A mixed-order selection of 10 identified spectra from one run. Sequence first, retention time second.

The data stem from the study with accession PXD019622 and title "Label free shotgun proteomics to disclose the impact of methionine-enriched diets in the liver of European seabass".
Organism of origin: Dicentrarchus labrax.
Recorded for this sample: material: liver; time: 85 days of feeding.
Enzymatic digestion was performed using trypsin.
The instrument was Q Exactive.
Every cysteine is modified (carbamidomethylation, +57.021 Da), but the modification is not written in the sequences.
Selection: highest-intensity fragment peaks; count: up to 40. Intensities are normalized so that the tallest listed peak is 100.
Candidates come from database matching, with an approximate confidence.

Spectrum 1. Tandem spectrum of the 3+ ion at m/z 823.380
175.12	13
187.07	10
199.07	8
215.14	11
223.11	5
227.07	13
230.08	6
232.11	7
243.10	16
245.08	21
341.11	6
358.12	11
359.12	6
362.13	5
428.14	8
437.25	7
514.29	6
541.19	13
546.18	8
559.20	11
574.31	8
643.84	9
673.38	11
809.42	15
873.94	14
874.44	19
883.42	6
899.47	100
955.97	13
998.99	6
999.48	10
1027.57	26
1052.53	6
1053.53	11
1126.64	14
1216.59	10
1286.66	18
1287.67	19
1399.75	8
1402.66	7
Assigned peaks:
ion	m/z
y1	175.12
y3	437.25
y4	574.31
y5	673.38
y7	899.47
y8	1027.57
y8 2+	514.29
y9	1126.64
y10	1286.66
y10 2+	643.84
y11	1399.75
y13 2+	809.42
y14 2+	873.94
y16 2+	998.99
b2	243.10
b3	358.12
b5	559.20
b5-H2O	541.19
ED-H2O internal	227.07
DN internal	230.08
ED internal	245.08
EDN-H2O internal	341.11
EDN internal	359.12
y14 2+ isotope	874.44
y16 2+ isotope	999.48
y10 isotope	1287.67
Proposed sequence: [Acetyl]-AEDNSYESMLCVKPEVHVYR
Certainty: 99%
Elution time: 94.7 minutes

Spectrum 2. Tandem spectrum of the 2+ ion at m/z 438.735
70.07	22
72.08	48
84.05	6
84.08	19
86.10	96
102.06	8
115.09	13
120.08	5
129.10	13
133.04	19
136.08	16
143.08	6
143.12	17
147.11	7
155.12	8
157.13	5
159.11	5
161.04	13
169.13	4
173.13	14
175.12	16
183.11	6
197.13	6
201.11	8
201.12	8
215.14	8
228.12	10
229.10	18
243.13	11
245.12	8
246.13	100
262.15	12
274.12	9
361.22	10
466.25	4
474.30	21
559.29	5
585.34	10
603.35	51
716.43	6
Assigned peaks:
ion	m/z
y1	175.12
y2	262.15
y3	361.22
y4	474.30
y5	603.35
y6	716.43
b2	274.12
y2-NH3	245.12
y5-H2O	585.34
a1	133.04
a2	246.13
IE-CO internal	215.14
IE internal	243.13
immonium V	72.08
immonium E-H2O	84.05
immonium L/I	86.10
immonium E	102.06
Proposed sequence: CIELVSR
Certainty: 99%
Elution time: 40.5 minutes

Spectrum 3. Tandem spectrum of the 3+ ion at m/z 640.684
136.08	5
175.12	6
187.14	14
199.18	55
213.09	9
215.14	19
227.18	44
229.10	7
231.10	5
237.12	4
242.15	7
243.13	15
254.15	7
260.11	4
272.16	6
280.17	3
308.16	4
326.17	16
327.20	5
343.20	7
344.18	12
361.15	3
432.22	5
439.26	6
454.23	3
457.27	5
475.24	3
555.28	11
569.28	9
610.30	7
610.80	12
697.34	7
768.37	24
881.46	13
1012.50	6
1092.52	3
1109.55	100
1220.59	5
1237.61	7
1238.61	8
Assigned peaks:
ion	m/z
y1	175.12
y3	432.22
y4	569.28
y5	697.34
y6	768.37
y7	881.46
y8	1012.50
y9	1109.55
y9 2+	555.28
y10	1237.61
b2	227.18
y9-NH3	1092.52
y10-NH3	1220.59
y10-H2O 2+	610.30
y10-NH3 2+	610.80
a2	199.18
TL-CO internal	187.14
ET-H2O internal	213.09
TL internal	215.14
PM internal	229.10
ET internal	231.10
LQ internal	242.15
IE internal	243.13
IET-H2O internal	326.17
TLQ internal	343.20
IET internal	344.18
LIET internal	457.27
y10 isotope	1238.61
Proposed sequence: ILIETLQPMIAQHQER
Certainty: 99%
Elution time: 91.0 minutes

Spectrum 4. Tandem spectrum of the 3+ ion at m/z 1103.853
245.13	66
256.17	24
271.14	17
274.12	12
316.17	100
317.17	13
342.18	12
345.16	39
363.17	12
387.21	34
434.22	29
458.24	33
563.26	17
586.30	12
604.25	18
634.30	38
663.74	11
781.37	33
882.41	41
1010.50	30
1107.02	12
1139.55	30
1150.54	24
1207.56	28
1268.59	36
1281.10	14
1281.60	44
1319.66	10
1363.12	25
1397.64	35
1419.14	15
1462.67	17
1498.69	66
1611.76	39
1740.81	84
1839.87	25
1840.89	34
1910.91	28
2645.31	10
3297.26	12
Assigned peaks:
ion	m/z
y3	434.22
y4	563.26
y5	634.30
y6	781.37
y7	882.41
y8	1010.50
y9	1139.55
y10	1268.59
y11	1397.64
y12	1498.69
y13	1611.76
y14	1740.81
y15	1839.87
y16	1910.91
y20 2+	1107.02
y21 2+	1150.54
y22 2+	1207.56
y23 2+	1281.10
b2	245.13
b3	316.17
b4	387.21
b5	458.24
b6	586.30
IAA internal	256.17
AAQ internal	271.14
AAAQ internal	342.18
AQY internal	363.17
y15 isotope	1840.89
Proposed sequence: MIAAAQYFNSGSSAAVELTEEEKTFAEQMR
Certainty: 99%
Elution time: 138.8 minutes

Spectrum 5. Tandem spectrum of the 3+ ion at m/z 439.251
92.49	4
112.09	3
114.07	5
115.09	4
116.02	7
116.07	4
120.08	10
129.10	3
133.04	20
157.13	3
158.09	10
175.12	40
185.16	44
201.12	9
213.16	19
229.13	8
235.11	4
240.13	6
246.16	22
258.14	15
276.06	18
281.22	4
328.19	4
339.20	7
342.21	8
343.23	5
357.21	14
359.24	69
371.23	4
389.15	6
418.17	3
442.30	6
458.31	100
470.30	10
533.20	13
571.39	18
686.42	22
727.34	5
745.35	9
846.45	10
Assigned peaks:
ion	m/z
y1	175.12
y2	246.16
y3	359.24
y4	458.31
y5	571.39
y6	686.42
y7	846.45
b2	213.16
b4	357.21
b5	470.30
b7	745.35
y1-NH3	158.09
y2-NH3	229.13
y3-NH3	342.21
b4-H2O	339.20
b7-H2O	727.34
a2	185.16
a5	442.30
LS internal	201.12
LSG-H2O internal	240.13
LSG internal	258.14
CD internal	276.06
DIV internal	328.19
LSGL internal	371.23
LCD internal	389.15
SGLC internal	418.17
immonium R-NH3	112.09
immonium C(cam)	133.04
Proposed sequence: VLSGLCDIVLAR
Certainty: 99%
Elution time: 107.7 minutes

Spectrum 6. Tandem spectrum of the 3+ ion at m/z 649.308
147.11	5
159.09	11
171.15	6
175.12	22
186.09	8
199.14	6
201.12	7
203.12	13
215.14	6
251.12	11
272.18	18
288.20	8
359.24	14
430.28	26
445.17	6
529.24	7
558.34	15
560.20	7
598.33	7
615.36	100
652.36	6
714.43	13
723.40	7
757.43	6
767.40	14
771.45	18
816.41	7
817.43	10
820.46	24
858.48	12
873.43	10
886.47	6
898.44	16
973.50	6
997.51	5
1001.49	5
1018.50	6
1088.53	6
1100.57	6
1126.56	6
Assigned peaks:
ion	m/z
y1	175.12
y2	288.20
y3	359.24
y4	430.28
y5	558.34
y6	615.36
y7	714.43
y8	771.45
y9	858.48
y10	973.50
y11	1088.53
b4	529.24
y6-NH3	598.33
a2	272.18
GQ internal	186.09
PTMD internal	445.17
PTMDD internal	560.20
immonium W	159.09
Proposed sequence: WIDNPTMDDSGVGQAAIR
Certainty: 99%
Likely co-fragmented peptide: VVVQGPGPWGFR/2 at m/z 649.85, with b2 199.14, y7 816.41, y8 873.43, y9 1001.49, y10 1100.57
Elution time: 89.1 minutes

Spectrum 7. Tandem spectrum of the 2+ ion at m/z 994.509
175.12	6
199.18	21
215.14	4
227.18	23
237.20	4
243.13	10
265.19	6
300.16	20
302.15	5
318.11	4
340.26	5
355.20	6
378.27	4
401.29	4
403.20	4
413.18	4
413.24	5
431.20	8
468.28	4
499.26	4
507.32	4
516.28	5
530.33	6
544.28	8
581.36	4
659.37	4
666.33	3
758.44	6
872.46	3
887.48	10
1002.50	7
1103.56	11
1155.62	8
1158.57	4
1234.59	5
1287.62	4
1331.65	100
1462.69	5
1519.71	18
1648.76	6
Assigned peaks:
ion	m/z
y1	175.12
y3	401.29
y4	530.33
y5	659.37
y6	758.44
y7	887.48
y9	1103.56
y10	1234.59
y11	1331.65
y11 2+	666.33
y12	1462.69
y13	1519.71
y14	1648.76
b2	227.18
b3	340.26
a2	199.18
LE-CO internal	215.14
LE internal	243.13
LEG internal	300.16
EGM internal	318.11
ILEG internal	413.24
LEGM internal	431.20
Proposed sequence: LILEGMPMTDEVEELLR
Certainty: 99%
Elution time: 146.3 minutes

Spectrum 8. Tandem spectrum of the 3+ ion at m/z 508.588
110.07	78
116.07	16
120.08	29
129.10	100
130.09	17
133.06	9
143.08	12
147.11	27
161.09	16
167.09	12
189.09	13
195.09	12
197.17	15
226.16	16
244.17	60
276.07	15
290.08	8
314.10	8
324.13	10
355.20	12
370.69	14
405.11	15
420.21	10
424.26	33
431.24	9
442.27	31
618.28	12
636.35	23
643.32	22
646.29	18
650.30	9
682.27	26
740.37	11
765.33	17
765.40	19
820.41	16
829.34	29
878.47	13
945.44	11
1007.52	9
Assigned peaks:
ion	m/z
y1	147.11
y2	244.17
y4	442.27
y6	636.35
y8	878.47
y9	1007.52
b5	646.29
b8	945.44
y1-H2O	129.10
y1-NH3	130.09
y2-H2O	226.16
y4-H2O	424.26
GH-CO internal	167.09
GH internal	195.09
DC internal	276.07
CE internal	290.08
EGH internal	324.13
DCE internal	405.11
immonium H	110.07
Proposed sequence: KIDCELEGHPTPK
Certainty: 99%
Elution time: 22.5 minutes

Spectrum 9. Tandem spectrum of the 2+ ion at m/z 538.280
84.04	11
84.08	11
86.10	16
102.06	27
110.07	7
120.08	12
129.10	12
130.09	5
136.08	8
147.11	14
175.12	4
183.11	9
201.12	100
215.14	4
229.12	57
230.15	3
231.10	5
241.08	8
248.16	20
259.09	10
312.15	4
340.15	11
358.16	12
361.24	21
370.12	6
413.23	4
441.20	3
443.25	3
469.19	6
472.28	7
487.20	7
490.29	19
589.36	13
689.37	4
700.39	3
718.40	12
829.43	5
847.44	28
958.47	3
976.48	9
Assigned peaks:
ion	m/z
y1	147.11
y2	248.16
y3	361.24
y4	490.29
y5	589.36
y6	718.40
y7	847.44
y8	976.48
b2	229.12
b3	358.16
b4	487.20
y1-H2O	129.10
y1-NH3	130.09
y2-H2O	230.15
y4-H2O	472.28
y6-H2O	700.39
y7-H2O	829.43
y8-H2O	958.47
b3-H2O	340.15
b4-H2O	469.19
a2	201.12
LT internal	215.14
EE-CO internal	231.10
EE-H2O internal	241.08
EE internal	259.09
VELT internal	443.25
immonium E-H2O	84.04
immonium K-NH3	84.08
immonium L/I	86.10
immonium E	102.06
Proposed sequence: VEEEVELTK
Certainty: 99%
Elution time: 35.6 minutes

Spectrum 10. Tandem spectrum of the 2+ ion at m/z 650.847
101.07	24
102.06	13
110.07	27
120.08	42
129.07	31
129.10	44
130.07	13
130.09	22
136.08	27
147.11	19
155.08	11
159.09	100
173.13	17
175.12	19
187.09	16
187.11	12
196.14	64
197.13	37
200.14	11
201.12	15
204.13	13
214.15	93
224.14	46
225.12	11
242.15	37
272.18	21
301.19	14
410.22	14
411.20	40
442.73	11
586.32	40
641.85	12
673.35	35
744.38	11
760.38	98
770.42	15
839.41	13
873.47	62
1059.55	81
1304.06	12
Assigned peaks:
ion	m/z
y1	147.11
y3	301.19
y6	586.32
y7	673.35
y8	760.38
y9	873.47
y10	1059.55
b2	242.15
y1-H2O	129.10
y1-NH3	130.09
b2-H2O	224.14
b2-NH3	225.12
b3-H2O	410.22
b3-NH3	411.20
a1	101.07
a2	214.15
p-H2O 2+	641.85
GP internal	155.08
LS-CO internal	173.13
LS internal	201.12
immonium W	159.09
Proposed sequence: QIWLSSPTSGPK
Certainty: 98%
Elution time: 65.2 minutes